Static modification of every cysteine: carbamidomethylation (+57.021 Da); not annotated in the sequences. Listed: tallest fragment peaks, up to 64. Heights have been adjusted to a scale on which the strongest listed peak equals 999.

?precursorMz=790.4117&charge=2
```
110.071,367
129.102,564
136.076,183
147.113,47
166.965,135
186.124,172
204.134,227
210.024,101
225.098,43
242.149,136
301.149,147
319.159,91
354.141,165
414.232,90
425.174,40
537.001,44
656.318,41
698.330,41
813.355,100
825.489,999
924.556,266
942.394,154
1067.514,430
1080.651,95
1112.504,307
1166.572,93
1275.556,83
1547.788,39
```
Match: GKDLVFQMQTLDGK (almost certain, 99%)
Theoretical neutral mass: 1578.8076 Da | Intensity explained: 36% | Bond coverage: 7 of 13 | From protein: SCP2 domain-containing protein (PP_5312, Q88C71) | Location: 30-43 | Taxon: Pseudomonas putida | Observed mass: 1578.809 Da
Marked peaks: 129.102 y1-H2O | 147.113 y1 | 186.124 b2 | 204.134 y2 | 301.149 b3 | 319.159 y3 | 414.232 b4 | 1067.514 y9 | 1166.572 y10

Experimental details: Species: Pseudomonas putida KT2440. Experimental condition: strain: PaW85 (KT2440 isogenic); material: whole cells; genotype: wild type; medium: M9 glucose + casamino acids; time: mid-log phase. Digestion protease: trypsin. MS instrument: LTQ Orbitrap XL.